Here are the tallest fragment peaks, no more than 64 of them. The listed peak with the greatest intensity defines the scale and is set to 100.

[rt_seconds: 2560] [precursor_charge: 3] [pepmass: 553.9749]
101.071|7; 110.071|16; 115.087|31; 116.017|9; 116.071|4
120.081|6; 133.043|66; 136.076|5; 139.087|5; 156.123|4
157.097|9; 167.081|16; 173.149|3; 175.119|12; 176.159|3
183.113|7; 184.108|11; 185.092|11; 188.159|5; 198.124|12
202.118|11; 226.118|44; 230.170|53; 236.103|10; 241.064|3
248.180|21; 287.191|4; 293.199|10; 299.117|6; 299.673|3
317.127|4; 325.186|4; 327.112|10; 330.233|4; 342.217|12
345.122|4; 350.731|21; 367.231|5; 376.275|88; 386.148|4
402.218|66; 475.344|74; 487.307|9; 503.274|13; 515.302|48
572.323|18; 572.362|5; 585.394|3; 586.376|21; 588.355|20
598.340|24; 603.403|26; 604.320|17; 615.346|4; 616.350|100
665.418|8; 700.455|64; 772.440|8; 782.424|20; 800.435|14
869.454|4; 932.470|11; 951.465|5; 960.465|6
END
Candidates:
1) [+229.1629]-GDLTPSC[+57.0215]PQVK[+229.1629] 99%
PTMs: a TMT 6/10/11-plex tag on the N-terminus, carbamidomethylation on C7 and a TMT 6/10/11-plex tag on K11
Molecular formula: C66[13C]8H124N16[15N]2O22S
Theoretical neutral mass: 1658.9067 Da
Precursor error: -2.3 ppm
Matched intensity: 76%
Bond coverage: 9 of 10
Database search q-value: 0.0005
Protein's organism: Oreochromis niloticus
Ions assigned: imm. Q 101.071, imm. C(cam) 133.043, int(PS-CO) 157.097, int(PS-H2O) 167.081, int(PS) 185.092, int(PQ-CO) 198.124, int(PQ) 226.118, whole tag 230.170, b1 287.191, int(PQV) 325.186, int(PSC[+57.0215]-H2O) 327.112, y4-NH3++ 342.217, int(PSC[+57.0215]) 345.122, y4++ 350.731, y1 376.275, int(C[+57.0215]PQ) 386.148, b2 402.218, y2 475.344, a3 487.307, b3 515.302, y3-H2O 585.394, y3-NH3 586.376, a4 588.355, b4-H2O 598.340, y3 603.403, b4 616.350, y4 700.455, a6 772.440, b6-H2O 782.424, b6 800.435, a7 932.470, b7 960.465

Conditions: The sample was prepared from Oreochromis niloticus niloticus. Sample conditions: fraction: 10. enzyme=trypsin. Instrument: Q Exactive, HCD.